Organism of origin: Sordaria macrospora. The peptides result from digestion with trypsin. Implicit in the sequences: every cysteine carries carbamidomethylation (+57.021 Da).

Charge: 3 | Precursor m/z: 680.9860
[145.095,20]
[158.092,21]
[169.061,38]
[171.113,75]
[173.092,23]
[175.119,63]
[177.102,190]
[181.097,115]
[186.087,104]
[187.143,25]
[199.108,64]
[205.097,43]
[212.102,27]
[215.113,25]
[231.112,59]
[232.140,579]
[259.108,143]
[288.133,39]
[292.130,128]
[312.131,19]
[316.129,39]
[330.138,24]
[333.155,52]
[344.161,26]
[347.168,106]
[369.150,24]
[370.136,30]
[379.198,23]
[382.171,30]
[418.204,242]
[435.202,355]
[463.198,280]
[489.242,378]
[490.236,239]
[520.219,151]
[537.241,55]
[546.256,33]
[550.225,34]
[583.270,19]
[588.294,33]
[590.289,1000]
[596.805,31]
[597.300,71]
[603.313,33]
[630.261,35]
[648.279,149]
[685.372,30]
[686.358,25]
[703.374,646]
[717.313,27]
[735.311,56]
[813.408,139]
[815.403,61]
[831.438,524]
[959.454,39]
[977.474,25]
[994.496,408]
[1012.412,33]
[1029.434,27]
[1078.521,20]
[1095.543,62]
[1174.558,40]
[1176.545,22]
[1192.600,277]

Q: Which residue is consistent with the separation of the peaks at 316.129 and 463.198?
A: The separation is 147.069, consistent with phenylalanine (F) at residue mass 147.068.

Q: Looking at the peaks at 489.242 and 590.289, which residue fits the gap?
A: Gap of 101.047 observed, consistent with residue mass 101.048 for threonine (T).

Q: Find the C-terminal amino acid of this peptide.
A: R = arginine.

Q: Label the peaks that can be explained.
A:
175.119,y1
232.140,y2
347.168,y3
418.204,y4
489.242,y5
590.289,y6
703.374,y7
831.438,y8
994.496,y9
1095.543,y10
1192.600,y11
596.805,y11++
259.108,b2
316.129,b3
463.198,b4
520.219,b5
648.279,b6
735.311,b7
158.092,y1-NH3
215.113,y2-NH3
330.138,y3-NH3
977.474,y9-NH3
1078.521,y10-NH3
588.294,y11-NH3++
630.261,b6-H2O
1029.434,b10-H2O
231.112,a2
288.133,a3
435.202,a4
171.113,internal PT-CO
173.092,internal TA
177.102,internal FG-CO
181.097,internal PT-H2O
186.087,internal GQ
199.108,internal PT
205.097,internal FG
212.102,internal NP
292.130,internal YQ
333.155,internal FGQ
603.313,internal PTYQL

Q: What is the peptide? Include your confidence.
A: (-17.03)-QFGFGQSNPTYQLTAADGR (confident)